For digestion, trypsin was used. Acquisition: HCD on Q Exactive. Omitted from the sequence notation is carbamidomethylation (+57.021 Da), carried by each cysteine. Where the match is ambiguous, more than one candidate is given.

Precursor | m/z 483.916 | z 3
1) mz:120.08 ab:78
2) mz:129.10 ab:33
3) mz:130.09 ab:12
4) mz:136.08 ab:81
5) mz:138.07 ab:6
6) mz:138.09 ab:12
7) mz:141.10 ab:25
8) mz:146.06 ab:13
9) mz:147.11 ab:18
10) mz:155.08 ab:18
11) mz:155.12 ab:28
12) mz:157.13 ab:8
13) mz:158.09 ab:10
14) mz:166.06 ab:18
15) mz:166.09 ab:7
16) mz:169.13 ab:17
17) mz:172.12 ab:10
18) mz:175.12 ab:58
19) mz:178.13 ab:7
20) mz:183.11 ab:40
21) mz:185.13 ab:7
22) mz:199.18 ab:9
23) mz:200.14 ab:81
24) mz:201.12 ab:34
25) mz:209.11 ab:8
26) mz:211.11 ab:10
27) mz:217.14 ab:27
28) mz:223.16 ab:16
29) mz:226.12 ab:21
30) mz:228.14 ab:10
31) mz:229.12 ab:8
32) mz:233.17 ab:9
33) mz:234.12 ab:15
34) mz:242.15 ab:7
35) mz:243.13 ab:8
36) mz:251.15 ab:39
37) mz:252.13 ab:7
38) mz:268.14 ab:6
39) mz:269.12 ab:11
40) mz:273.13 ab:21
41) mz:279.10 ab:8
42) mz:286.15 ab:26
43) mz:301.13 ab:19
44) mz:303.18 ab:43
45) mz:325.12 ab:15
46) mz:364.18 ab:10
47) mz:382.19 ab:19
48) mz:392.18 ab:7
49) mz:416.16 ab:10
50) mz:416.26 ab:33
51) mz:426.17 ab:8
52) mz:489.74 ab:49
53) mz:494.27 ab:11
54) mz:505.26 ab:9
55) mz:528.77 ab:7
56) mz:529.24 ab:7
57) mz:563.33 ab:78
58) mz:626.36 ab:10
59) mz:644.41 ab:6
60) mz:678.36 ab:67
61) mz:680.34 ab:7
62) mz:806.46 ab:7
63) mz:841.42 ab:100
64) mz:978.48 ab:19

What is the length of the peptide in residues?
Length: 11 residues.

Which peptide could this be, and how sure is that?
NLMLHYDFLQR, probability 99%

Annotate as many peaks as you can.
Imm-F (120.08); Imm-Y (136.08); y1-NH3 (158.09); y1 (175.12); a2 (200.14); b2-NH3 (211.11); internal LH-CO (223.16); b2 (228.14); internal LQ (242.15); internal LH (251.15); internal HY-CO (273.13); internal YD (279.10); y2-NH3 (286.15); internal HY (301.13); y2 (303.18); internal MLH (382.19); internal HYD (416.16); y3 (416.26); y7++ (489.74); internal LHYD (529.24); y4 (563.33); y5 (678.36); y6 (841.42); y7 (978.48)